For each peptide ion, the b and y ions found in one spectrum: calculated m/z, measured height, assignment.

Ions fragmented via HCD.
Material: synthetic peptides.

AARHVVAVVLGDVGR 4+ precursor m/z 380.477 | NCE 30
• x=166.1080, int=2, ion=y3++
• x=175.1190, int=11, ion=y1+
• x=218.6244, int=1, ion=b4++
• x=223.6215, int=1, ion=y4++
• x=232.1404, int=29, ion=y2+
• x=268.1586, int=7, ion=b5++
• x=299.1826, int=1, ion=b3+
• x=308.6743, int=1, ion=y6++
• x=317.6928, int=31, ion=b6++
• x=331.2088, int=63, ion=y3+
• x=353.2114, int=100, ion=b7++
• x=402.7456, int=62, ion=b8++
• x=436.2415, int=8, ion=b4+
• x=446.2358, int=18, ion=y4+
• x=452.2798, int=7, ion=b9++
• x=503.2572, int=64, ion=y5+
• x=535.3099, int=10, ion=b5+
• x=537.3326, int=1, ion=b11++
• x=616.3413, int=9, ion=y6+
• x=634.3784, int=8, ion=b6+
• x=705.4155, int=37, ion=b7+
• x=804.4839, int=32, ion=b8+
• x=903.5523, int=4, ion=b9+

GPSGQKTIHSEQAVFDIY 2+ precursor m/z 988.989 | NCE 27
• x=155.0815, int=8, ion=b2+
• x=182.0812, int=19, ion=y1+
• x=242.1135, int=10, ion=b3+
• x=295.1652, int=5, ion=y2+
• x=299.1350, int=3, ion=b4+
• x=427.1936, int=10, ion=b5+
• x=555.2885, int=3, ion=b6+
• x=557.2606, int=3, ion=y4+
• x=561.7805, int=2, ion=b11++
• x=625.8098, int=13, ion=b12++
• x=656.3290, int=3, ion=y5+
• x=656.3362, int=3, ion=b7+
• x=661.3248, int=48, ion=y11++
• x=661.3284, int=48, ion=b13++
• x=710.8626, int=55, ion=b14++
• x=775.8961, int=2, ion=y13++
• x=784.3968, int=21, ion=b15++
• x=841.9103, int=100, ion=b16++
• x=898.4523, int=42, ion=b17++
• x=906.4792, int=9, ion=b9+
• x=993.5112, int=3, ion=b10+
• x=1122.5538, int=3, ion=b11+
• x=1208.5582, int=3, ion=y10+
• x=1250.6124, int=3, ion=b12+
• x=1321.6423, int=6, ion=y11+
• x=1321.6495, int=6, ion=b13+
• x=1420.7179, int=8, ion=b14+

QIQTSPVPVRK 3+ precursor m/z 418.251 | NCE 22
• x=147.1128, int=1, ion=y1+
• x=242.1499, int=3, ion=b2+
• x=250.1712, int=23, ion=y4++
• x=299.7054, int=1, ion=y5++
• x=303.2139, int=1, ion=y2+
• x=348.2318, int=16, ion=y6++
• x=370.2085, int=1, ion=b3+
• x=391.7478, int=10, ion=y7++
• x=402.2823, int=2, ion=y3+
• x=442.2716, int=25, ion=y8++
• x=471.2562, int=1, ion=b4+
• x=499.3351, int=100, ion=y4+
• x=506.3009, int=24, ion=y9++
• x=553.8195, int=1, ion=b10++
• x=558.2882, int=11, ion=b5+
• x=562.8430, int=2, ion=y10++
• x=598.4035, int=2, ion=y5+
• x=655.3409, int=3, ion=b6+
• x=695.4563, int=9, ion=y6+
• x=754.4094, int=1, ion=b7+
• x=782.4883, int=1, ion=y7+
• x=883.5359, int=1, ion=y8+